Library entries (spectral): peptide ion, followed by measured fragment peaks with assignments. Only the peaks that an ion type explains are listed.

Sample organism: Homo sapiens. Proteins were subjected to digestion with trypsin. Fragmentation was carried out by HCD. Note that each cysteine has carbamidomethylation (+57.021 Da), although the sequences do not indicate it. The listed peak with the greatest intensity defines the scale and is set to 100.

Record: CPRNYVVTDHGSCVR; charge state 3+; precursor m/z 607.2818
175.119 / 14 = y1, 225.099 / 4 = internal DH-CO, 253.093 / 6 = internal DH, 346.152 / 24 = b5(2+), 358.168 / 46 = y6(2+),
395.686 / 13 = b6(2+), 415.682 / 9 = y7(2+), 434.217 / 4 = y3, 457.199 / 6 = y8-H2O(2+), 466.206 / 13 = y8(2+),
515.738 / 6 = y9(2+), 521.249 / 17 = y4, 528.234 / 16 = b4, 578.271 / 100 = y5, 601.278 / 18 = prec-H2O(3+),
621.786 / 5 = b10(2+), 650.296 / 4 = b11(2+), 663.303 / 11 = a5, 691.297 / 47 = b5, 715.329 / 62 = y6,
762.370 / 19 = a6, 790.365 / 59 = b6, 830.355 / 30 = y7, 861.438 / 14 = a7, 889.434 / 24 = b7,
913.388 / 5 = y8-H2O, 931.404 / 42 = y8, 962.488 / 4 = a8, 972.466 / 4 = b8-H2O, 990.487 / 7 = b8,
1030.473 / 18 = y9, 1105.508 / 55 = b9
Confidence: confident, 99%

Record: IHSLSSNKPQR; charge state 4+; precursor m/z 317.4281
110.071 / 13 = immonium H, 175.118 / 11 = y1, 200.619 / 5 = y3(2+), 225.097 / 15 = internal HS, 226.118 / 20 = internal PQ,
243.144 / 4 = internal NK, 251.150 / 36 = b2, 264.666 / 7 = y4(2+), 303.177 / 5 = y2, 310.187 / 12 = a3,
313.170 / 5 = b6(2+), 320.171 / 14 = b3-H2O, 321.687 / 16 = y5(2+), 338.182 / 41 = b3, 356.690 / 10 = y6-NH3(2+),
365.203 / 32 = y6(2+), 383.204 / 4 = y3-NH3, 385.206 / 4 = y10(3+), 399.714 / 4 = y7-H2O(2+), 400.230 / 100 = y3,
408.719 / 32 = y7(2+), 433.255 / 8 = b4-H2O, 451.266 / 6 = b4, 528.324 / 16 = y4, 642.366 / 7 = y5
Confidence: confident, 99%

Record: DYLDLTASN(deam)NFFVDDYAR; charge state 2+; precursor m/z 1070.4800
175.119 / 20 = y1, 229.117 / 15 = internal LD, 251.101 / 100 = a2, 279.096 / 60 = b2, 392.181 / 21 = b3,
409.220 / 24 = y3, 507.206 / 23 = b4, 524.244 / 70 = y4, 738.351 / 16 = y6, 885.412 / 24 = y7,
1146.526 / 93 = y9, 1261.567 / 28 = y10, 1348.591 / 57 = y11, 1419.631 / 59 = y12
Confidence: confident, 98%